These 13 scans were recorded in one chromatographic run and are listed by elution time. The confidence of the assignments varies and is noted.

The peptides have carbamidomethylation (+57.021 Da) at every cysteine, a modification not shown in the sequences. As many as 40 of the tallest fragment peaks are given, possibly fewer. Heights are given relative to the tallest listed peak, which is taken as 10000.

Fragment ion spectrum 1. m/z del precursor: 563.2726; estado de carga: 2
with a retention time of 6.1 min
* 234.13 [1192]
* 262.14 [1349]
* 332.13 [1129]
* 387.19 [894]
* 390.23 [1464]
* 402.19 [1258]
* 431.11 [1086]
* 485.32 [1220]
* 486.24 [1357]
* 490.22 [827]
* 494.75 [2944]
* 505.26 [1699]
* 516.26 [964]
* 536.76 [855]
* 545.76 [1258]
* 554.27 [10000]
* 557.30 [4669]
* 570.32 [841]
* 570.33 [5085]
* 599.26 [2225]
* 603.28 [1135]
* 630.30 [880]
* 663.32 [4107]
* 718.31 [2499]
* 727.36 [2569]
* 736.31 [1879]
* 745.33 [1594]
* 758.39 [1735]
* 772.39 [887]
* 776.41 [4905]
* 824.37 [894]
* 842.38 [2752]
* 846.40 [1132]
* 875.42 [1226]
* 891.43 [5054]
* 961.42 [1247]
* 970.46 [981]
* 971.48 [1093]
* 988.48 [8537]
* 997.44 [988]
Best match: HPDLGTDKDK
Estimated confidence: 99%
Mods: none
Precursor error: -13.8 ppm
Cleavages seen: 8 of 9
Measured neutral mass: 1124.531 Da
Residues whose order the peaks leave open: G5-T6
Peaks accounted for: y2 at 262.14 | y3 at 390.23 | y4 at 505.26 | y6 at 663.32 | y7 at 776.41 | y8 at 891.43 | y9 at 988.48 | y9^2 at 494.75 | b7 at 736.31 | b9^2 at 490.22 | y7-H2O at 758.39 | y9-H2O at 970.46 | y9-NH3^2 at 486.24 | b3-H2O at 332.13 | b6-H2O at 603.28 | b7-H2O at 718.31 | b8-H2O at 846.40 | b9-H2O at 961.42 | p-H2O^2 at 554.27 | int. DLGT at 387.19 | int. GTDK at 402.19

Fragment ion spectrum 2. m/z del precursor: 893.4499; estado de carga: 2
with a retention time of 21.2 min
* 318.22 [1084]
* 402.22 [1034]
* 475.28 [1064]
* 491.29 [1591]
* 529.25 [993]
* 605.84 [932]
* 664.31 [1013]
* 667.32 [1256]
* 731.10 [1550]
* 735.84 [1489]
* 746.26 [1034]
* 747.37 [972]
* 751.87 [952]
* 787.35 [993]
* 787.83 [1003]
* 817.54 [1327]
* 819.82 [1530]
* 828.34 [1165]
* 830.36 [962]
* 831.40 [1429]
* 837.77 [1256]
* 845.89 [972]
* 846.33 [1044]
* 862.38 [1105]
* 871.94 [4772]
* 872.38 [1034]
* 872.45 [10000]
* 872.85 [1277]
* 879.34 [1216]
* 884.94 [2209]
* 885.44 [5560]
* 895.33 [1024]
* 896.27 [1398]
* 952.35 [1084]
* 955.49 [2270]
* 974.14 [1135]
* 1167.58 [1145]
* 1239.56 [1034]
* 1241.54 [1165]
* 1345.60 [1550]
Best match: K(+43.01)IDQEGKIPDETLEK
Estimated confidence: 20%
Other contenders: KIDQEGKIPDETLEK(+43.01) (confidence 15%)
Measured neutral mass: 1784.885 Da
Peaks accounted for (first sequence): y7 at 831.40 | b10 at 1167.58 | b13-NH3^2 at 747.37 | p-NH3^2 at 884.94

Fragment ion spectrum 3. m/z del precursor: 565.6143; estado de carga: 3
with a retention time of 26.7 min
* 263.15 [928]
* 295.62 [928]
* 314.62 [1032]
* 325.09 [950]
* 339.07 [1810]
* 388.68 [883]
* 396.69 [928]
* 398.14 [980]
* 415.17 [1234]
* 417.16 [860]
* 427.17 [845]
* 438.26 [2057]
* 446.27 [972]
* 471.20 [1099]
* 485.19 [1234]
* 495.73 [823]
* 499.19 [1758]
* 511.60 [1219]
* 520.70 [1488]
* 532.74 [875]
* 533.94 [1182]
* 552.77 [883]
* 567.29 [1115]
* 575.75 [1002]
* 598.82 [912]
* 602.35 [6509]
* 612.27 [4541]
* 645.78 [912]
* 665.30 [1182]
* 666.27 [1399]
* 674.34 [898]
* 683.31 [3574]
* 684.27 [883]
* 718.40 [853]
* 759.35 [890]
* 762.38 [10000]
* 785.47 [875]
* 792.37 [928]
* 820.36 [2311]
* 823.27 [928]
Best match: YD(-18.01)HTLAHICGGTLVR
Estimated confidence: 55%
Other contenders: YDHT(-18.01)LAHICGGTLVR (confidence 30%)
Measured neutral mass: 1693.821 Da
Peaks accounted for (first sequence): y6 at 602.35 | y7 at 762.38 | y11^2 at 598.82 | b3 at 398.14 | b4 at 499.19 | b5 at 612.27 | b6 at 683.31 | b7 at 820.36 | b10^2 at 575.75 | b6-H2O at 665.30 | b12-H2O^2 at 645.78 | a7 at 792.37

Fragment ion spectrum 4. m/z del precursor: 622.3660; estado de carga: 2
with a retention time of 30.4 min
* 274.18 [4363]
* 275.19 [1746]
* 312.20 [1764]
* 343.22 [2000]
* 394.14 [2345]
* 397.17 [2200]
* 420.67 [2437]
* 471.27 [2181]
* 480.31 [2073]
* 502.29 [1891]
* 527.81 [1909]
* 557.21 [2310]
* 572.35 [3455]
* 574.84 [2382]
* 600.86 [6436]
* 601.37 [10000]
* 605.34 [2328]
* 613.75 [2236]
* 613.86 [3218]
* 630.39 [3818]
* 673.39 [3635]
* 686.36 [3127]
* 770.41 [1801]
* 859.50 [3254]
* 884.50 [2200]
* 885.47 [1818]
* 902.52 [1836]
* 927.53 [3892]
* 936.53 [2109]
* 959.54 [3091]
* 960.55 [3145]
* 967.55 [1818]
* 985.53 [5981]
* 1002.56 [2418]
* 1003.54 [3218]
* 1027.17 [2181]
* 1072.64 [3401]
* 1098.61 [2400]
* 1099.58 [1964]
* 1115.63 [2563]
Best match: KLTLDK(+43.01)LDVR
Estimated confidence: 85%
Other contenders: K(+43.01)LTLDKLDVR (confidence 5%)
Mods: carbamylation on K6
Precursor error: -9.8 ppm
Cleavages seen: 5 of 9
Measured neutral mass: 1242.717 Da
Residues whose order the peaks leave open: L2-T3, L4-D5, L7-D8, V9-R10
Peaks accounted for (first sequence): y2 at 274.18 | y4 at 502.29 | y5 at 673.39 | y9 at 1115.63 | b3 at 343.22 | y6-H2O at 770.41 | y8-NH3 at 985.53 | y9-NH3 at 1098.61 | p-NH3^2 at 613.86

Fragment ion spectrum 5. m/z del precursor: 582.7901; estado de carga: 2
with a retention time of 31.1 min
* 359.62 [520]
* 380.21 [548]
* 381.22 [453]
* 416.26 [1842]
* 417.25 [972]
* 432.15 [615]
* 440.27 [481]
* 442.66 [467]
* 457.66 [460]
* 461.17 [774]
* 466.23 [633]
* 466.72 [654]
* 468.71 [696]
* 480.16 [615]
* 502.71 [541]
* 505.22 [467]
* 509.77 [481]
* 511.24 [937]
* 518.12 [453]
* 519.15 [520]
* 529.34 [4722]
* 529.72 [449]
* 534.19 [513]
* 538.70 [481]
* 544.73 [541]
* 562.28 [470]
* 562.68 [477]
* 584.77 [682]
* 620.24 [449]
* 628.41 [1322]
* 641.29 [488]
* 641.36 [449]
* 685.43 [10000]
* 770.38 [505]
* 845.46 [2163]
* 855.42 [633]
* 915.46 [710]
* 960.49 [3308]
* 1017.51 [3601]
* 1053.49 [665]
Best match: FGN(+0.98)CGVILQR
Estimated confidence: 99%
Mods: deamidation on N3
Precursor error: -8.6 ppm
Cleavages seen: 7 of 9
Measured neutral mass: 1163.566 Da
Residues whose order the peaks leave open: L8-R10
Peaks accounted for: y3 at 416.26 | y4 at 529.34 | y5 at 628.41 | y6 at 685.43 | y7 at 845.46 | y8 at 960.49 | y9 at 1017.51 | b4 at 480.16 | b5-H2O at 519.15

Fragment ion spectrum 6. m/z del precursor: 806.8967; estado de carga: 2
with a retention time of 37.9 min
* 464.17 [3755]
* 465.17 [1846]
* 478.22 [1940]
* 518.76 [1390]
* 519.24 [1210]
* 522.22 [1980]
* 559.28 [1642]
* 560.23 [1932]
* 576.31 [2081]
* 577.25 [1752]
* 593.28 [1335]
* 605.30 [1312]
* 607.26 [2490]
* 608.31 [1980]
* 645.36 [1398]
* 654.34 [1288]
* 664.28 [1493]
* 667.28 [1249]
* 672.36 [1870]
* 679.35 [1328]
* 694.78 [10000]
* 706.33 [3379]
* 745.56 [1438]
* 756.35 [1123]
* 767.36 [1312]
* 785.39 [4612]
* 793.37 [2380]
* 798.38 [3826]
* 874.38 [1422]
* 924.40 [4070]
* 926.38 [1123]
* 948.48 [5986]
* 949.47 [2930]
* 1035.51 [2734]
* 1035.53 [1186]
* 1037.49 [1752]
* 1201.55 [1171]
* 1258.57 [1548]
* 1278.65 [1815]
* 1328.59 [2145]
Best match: LK(+43.01)AGYLMSVESSER
Estimated confidence: 85%
Other contenders: (+43.01)-LKAGYLMSVESSER (confidence 5%)
Mods: carbamylation on K2
Precursor error: -8.6 ppm
Cleavages seen: 7 of 13
Measured neutral mass: 1611.779 Da
Residues whose order the peaks leave open: L1-K2, A3-Y5, S11-R14
Peaks accounted for (first sequence): y4 at 478.22 | y5 at 607.26 | y6 at 706.33 | y7 at 793.37 | y8 at 924.40 | y9 at 1037.49 | y9^2 at 519.24 | y12 at 1328.59 | b5 at 576.31 | b5-NH3 at 559.28 | b6-NH3 at 672.36 | p-NH3^2 at 798.38

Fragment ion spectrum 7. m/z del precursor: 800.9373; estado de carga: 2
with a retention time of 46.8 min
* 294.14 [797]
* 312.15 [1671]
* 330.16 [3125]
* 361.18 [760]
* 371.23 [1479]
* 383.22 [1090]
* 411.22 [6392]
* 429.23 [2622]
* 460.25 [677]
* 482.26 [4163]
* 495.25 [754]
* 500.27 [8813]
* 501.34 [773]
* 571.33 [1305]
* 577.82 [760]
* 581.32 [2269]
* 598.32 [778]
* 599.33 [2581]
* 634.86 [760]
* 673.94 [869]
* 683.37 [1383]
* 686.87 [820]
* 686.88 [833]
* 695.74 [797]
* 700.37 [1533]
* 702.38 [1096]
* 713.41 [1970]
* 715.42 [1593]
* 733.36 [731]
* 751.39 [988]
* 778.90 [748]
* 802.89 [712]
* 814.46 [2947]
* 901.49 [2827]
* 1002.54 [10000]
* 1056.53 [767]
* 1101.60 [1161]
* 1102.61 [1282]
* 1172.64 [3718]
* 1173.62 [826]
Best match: EVTVAVTSTPN(+0.98)AILGK
Estimated confidence: 95%
Mods: deamidation on N11
Precursor error: -7.4 ppm
Cleavages seen: 9 of 15
Measured neutral mass: 1599.860 Da
Residues whose order the peaks leave open: E1-V2, P10-N11, A12-K16
Peaks accounted for: y5 at 501.34 | y7 at 713.41 | y8 at 814.46 | y9 at 901.49 | y10 at 1002.54 | y11 at 1101.60 | y12 at 1172.64 | y14^2 at 686.88 | b3 at 330.16 | b4 at 429.23 | b5 at 500.27 | b6 at 599.33 | b7 at 700.37 | y12-H2O^2 at 577.82 | b3-H2O at 312.15 | b4-H2O at 411.22 | b5-H2O at 482.26 | b6-H2O at 581.32 | y11+i at 1102.61

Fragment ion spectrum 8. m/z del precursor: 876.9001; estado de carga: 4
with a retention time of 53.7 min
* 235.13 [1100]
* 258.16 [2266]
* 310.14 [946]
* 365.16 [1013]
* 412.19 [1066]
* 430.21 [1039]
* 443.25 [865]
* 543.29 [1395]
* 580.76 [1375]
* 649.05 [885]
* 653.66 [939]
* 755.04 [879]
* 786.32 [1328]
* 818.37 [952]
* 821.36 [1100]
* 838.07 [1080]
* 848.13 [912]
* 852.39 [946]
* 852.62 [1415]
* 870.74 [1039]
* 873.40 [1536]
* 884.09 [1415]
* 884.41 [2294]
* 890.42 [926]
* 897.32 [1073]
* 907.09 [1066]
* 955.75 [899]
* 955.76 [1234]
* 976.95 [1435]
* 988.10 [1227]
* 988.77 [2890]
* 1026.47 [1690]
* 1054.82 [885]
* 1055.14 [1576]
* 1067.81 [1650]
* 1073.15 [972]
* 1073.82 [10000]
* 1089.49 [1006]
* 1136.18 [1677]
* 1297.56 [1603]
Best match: VWGSITGLTEGLHGFHVHQFGDNTQGCTSAGPH
Estimated confidence: 60%
Measured neutral mass: 3503.571 Da
Peaks accounted for: y3 at 310.14 | y7^2 at 365.16 | y8 at 786.32 | y28^3 at 988.10 | y30^3 at 1054.82 | y31^3 at 1073.82 | b4 at 430.21 | b5 at 543.29 | b25^3 at 907.09 | b4-H2O at 412.19 | a2 at 258.16

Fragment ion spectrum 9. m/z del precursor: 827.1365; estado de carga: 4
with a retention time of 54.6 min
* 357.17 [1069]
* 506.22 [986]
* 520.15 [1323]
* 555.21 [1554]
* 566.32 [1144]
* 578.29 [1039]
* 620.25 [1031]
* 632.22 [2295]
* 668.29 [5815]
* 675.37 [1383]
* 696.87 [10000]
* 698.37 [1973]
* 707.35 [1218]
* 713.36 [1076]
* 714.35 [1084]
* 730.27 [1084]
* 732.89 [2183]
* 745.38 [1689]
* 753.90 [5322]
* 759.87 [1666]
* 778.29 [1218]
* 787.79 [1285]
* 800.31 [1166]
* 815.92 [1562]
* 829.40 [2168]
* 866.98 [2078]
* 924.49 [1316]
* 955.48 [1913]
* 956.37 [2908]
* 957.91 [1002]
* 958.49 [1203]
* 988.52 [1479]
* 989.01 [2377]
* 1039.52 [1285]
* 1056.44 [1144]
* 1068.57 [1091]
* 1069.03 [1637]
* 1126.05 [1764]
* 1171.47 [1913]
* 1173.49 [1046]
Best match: SHSENLCQVDCQDLLNPNLLAGIHCAK(+43.01)R
Estimated confidence: 35%
Measured neutral mass: 3304.517 Da
Peaks accounted for: y5 at 714.35 | y8 at 955.48 | y9 at 1068.57 | y12^2 at 696.87 | y13^2 at 753.90 | y15^2 at 866.98 | y16^2 at 924.49 | y17^2 at 988.52 | y19^2 at 1126.05 | b5 at 555.21 | b6 at 668.29 | b8 at 956.37 | y13-NH3^2 at 745.38 | b13-H2O^2 at 778.29 | int. ENL at 357.17 | y17^2+i at 989.01

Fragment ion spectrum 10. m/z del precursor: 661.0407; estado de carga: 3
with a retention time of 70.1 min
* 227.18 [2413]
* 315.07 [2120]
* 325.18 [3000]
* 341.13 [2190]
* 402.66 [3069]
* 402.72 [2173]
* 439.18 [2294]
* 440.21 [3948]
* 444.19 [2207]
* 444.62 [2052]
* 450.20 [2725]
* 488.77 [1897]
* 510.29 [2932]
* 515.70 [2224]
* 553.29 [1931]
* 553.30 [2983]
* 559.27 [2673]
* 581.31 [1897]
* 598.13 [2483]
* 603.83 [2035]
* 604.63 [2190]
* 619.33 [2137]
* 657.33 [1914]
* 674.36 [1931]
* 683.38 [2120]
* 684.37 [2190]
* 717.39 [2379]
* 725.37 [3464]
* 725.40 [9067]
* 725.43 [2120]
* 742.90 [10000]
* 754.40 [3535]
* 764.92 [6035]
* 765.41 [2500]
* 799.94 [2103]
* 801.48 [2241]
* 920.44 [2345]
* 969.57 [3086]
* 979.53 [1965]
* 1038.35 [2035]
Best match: LLNIPINDIIHPK(+43.01)YFK
Estimated confidence: 20%
Other contenders: LLNIPINDIIHPKYFK(+43.01) (confidence 5%)
Measured neutral mass: 1980.100 Da
Peaks accounted for (first sequence): y5 at 725.40 | b2 at 227.18 | y3-NH3 at 440.21

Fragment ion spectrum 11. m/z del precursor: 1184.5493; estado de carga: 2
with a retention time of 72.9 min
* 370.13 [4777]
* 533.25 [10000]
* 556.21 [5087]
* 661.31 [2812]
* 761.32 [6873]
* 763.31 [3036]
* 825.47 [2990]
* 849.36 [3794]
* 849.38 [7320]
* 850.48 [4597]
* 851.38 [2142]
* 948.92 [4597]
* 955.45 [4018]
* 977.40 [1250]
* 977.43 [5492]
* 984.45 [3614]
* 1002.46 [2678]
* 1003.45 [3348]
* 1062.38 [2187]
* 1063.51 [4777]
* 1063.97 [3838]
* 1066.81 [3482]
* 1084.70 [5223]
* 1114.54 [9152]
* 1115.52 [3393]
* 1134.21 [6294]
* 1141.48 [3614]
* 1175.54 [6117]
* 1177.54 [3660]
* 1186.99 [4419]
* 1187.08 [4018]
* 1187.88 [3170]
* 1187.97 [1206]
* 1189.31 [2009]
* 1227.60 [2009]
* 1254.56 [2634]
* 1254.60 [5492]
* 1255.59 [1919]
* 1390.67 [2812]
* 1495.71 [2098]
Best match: LEDLCELQLLYQ(+0.98)GMQEEQK
Estimated confidence: 50%
Measured neutral mass: 2367.084 Da
Peaks accounted for: y4 at 533.25 | y5 at 661.31 | y7 at 849.38 | y9 at 1141.48 | y10 at 1254.56 | y12 at 1495.71 | b9 at 1114.54 | b11 at 1390.67 | p-H2O^2 at 1175.54

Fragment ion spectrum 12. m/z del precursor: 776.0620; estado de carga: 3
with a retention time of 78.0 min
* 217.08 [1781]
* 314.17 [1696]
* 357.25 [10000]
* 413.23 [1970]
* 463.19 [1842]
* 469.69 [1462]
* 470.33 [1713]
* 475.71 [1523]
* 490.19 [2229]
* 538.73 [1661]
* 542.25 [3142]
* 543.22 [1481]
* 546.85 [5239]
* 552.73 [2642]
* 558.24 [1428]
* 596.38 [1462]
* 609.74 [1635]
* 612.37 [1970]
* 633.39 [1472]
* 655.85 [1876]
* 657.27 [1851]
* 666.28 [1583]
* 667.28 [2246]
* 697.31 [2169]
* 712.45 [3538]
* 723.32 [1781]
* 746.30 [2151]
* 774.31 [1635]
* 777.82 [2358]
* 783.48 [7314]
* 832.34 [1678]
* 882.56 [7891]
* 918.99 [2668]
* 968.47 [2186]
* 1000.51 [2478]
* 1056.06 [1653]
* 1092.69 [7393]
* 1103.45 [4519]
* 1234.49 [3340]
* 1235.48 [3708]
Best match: SEICGANHSFMPIVAELIPLK
Estimated confidence: 99%
Mods: only the fixed ones
Precursor error: -9.4 ppm
Cleavages seen: 10 of 20
Measured neutral mass: 2325.164 Da
Residues whose order the peaks leave open: S1-E2, I3-C4, G5-F10, E16-L17, P19-K21
Peaks accounted for: y3 at 357.25 | y4 at 470.33 | y6 at 712.45 | y7 at 783.48 | y8 at 882.56 | y10 at 1092.69 | y10^2 at 546.85 | y11^2 at 612.37 | y17^2 at 918.99 | b2 at 217.08 | b4 at 490.19 | b10 at 1103.45 | b11 at 1234.49 | b12^2 at 666.28 | b9-H2O^2 at 469.69 | b10-H2O^2 at 543.22 | b12-H2O^2 at 657.27 | int. AEL at 314.17 | int. IVAE at 413.23

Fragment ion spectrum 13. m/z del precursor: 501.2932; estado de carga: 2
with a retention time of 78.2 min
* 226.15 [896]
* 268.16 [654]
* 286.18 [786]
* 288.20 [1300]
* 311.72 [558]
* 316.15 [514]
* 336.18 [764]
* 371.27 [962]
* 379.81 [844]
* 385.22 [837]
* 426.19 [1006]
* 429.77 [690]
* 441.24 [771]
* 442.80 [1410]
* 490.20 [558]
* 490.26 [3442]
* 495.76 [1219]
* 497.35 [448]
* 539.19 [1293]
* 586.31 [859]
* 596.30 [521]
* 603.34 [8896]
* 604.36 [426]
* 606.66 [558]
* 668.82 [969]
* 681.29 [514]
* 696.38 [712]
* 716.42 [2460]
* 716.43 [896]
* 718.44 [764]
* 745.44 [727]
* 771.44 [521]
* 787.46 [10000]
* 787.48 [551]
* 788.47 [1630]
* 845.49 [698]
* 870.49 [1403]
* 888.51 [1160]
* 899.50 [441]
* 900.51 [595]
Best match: LTAIISDLR
Estimated confidence: 90%
Mods: none
Precursor error: -19.8 ppm
Cleavages seen: 6 of 8
Measured neutral mass: 1000.572 Da
Residues whose order the peaks leave open: S6-D7, L8-R9
Peaks accounted for: y2 at 288.20 | y4 at 490.26 | y5 at 603.34 | y6 at 716.43 | y7 at 787.46 | y8 at 888.51 | b3 at 286.18 | y3-H2O at 385.22 | y5-NH3 at 586.31 | y8-H2O at 870.49 | b3-H2O at 268.16 | b7-H2O at 696.38 | int. ISD at 316.15

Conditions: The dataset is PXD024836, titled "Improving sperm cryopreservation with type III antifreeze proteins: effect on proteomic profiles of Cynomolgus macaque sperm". The sample: organism: Macaca fascicularis; material: sperm. Digest: trypsin. For these measurements the instrument was timsTOF Pro.